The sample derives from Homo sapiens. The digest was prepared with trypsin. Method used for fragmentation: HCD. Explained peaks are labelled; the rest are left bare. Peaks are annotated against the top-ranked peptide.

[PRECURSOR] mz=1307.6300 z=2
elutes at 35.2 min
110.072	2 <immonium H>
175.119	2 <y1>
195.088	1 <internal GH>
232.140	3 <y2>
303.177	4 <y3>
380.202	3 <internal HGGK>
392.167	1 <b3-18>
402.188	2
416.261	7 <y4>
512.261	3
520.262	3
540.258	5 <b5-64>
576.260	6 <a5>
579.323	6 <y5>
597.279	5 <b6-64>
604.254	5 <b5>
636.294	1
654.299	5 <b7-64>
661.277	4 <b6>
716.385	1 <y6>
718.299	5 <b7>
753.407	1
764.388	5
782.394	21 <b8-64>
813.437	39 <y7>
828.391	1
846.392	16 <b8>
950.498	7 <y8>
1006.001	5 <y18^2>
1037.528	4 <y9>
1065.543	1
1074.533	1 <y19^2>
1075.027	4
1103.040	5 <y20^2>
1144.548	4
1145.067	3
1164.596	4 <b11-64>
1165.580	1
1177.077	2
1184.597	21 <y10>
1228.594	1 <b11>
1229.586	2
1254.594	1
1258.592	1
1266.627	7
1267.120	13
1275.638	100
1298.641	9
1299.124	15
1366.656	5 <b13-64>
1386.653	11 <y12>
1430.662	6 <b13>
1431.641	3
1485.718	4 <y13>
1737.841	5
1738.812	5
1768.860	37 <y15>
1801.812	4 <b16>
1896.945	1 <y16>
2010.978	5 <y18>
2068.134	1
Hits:
- VYM[+15.9949]GHGGKPWVSDFSHPHYLAGR (0.99)
Modified residues: oxidation on M3
Formula: C120H168N34O31S
Calculated mass: 2613.2335 Da
Backbone bonds with an ion: 18 of 22
Observed mass: 2613.245 Da
Stretches of unproven order: V1-M3, P9-W10, S12-D13